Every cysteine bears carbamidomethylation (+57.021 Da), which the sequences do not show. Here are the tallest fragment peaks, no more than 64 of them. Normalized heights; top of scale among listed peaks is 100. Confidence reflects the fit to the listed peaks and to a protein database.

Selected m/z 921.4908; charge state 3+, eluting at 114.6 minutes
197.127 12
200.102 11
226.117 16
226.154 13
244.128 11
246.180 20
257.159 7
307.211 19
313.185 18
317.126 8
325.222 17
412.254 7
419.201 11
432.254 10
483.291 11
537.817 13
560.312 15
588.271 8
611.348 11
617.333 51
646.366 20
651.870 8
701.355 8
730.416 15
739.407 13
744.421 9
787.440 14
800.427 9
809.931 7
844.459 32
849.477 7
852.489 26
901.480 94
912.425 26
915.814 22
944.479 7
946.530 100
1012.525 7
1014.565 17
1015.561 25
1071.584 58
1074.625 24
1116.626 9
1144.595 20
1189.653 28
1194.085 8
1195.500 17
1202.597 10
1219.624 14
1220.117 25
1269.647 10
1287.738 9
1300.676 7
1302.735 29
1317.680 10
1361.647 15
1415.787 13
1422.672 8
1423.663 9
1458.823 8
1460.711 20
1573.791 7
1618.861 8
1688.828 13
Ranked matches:
  KPVSAQQLYECGVLDKPTFNQLVK | very high
Calculated monoisotopic mass: 2761.4473 Da | Intensity explained: 55% | Cleavages seen: 19 of 23 | Protein match: Desmoplakin b (LOC115591463, A0A671W225) | Species: Sparus aurata | Measured neutral mass: 2761.451 Da
Peak assignments: internal PV 197.127, internal AQ 200.102, b2 226.154, internal DK 244.128, y2 246.180, b3-H2O 307.211, internal CGV 317.126, b3 325.222, b4 412.254, b5 483.291, y9++ 537.817, internal PTFNQ 588.271, b6 611.348, y11++ 651.870, internal PTFNQL 701.355, b7 739.407, y14++ 809.931, y7 849.477, b8 852.489, p-NH3+++ 915.814, y8 946.530, y17++ 1012.525, b9 1015.561, y9 1074.625, b10 1144.595, y10 1189.653, b21-NH3++ 1194.085, b21++ 1202.597, y21++ 1219.624, y21++ isotope 1220.117, y11 1302.735, y23++ 1317.680, b12 1361.647, y13 1458.823, b13 1460.711, b14 1573.791, y14 1618.861, b15 1688.828

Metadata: Sample species: Sparus aurata. Experimental condition: material: skin mucus; treatment: hypoxia. Digestion enzyme: trypsin. Run on Q Exactive.